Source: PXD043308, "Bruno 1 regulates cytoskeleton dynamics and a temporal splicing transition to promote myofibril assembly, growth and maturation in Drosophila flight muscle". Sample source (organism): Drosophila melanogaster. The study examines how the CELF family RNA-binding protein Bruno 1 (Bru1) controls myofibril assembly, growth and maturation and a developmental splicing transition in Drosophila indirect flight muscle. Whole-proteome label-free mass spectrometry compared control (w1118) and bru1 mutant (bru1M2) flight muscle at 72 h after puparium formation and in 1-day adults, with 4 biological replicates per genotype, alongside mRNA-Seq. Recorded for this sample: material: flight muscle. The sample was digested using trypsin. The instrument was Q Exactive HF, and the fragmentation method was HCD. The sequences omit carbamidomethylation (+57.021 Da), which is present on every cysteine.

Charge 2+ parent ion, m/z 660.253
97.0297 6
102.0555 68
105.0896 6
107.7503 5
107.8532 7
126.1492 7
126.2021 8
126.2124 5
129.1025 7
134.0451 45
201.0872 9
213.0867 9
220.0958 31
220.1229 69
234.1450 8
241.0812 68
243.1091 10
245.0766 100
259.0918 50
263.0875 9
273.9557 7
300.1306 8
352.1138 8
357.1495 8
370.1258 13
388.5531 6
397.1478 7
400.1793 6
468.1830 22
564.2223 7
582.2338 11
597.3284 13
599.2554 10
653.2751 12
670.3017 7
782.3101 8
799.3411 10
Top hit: NQGGGGGAAEEEED
Match probability: 0.99
Modified residues: none
Molecular formula: C49H74N16O27
Backbone bonds with an ion: 7 of 13
Protein: Small ribosomal subunit protein uS4 (RpS9, P55935)
Location: 182-195
Residues the ladder does not order: N1-Q2, G5-A8, A9-E10
Ion assignments:
97.0297 6 none
102.0555 68 imm. E
105.0896 6 none
107.7503 5 none
107.8532 7 none
126.1492 7 none
126.2021 8 none
126.2124 5 none
129.1025 7 none
134.0451 45 y1
201.0872 9 none
213.0867 9 none
220.0958 31 none
220.1229 69 none
234.1450 8 none
241.0812 68 none
243.1091 10 b2
245.0766 100 y2-H2O
259.0918 50 none
263.0875 9 y2
273.9557 7 none
300.1306 8 b3
352.1138 8 none
357.1495 8 b4
370.1258 13 none
388.5531 6 none
397.1478 7 b5-NH3
400.1793 6 none
468.1830 22 none
564.2223 7 none
582.2338 11 b8-NH3
597.3284 13 none
599.2554 10 b8
653.2751 12 none
670.3017 7 none
782.3101 8 b10-NH3
799.3411 10 b10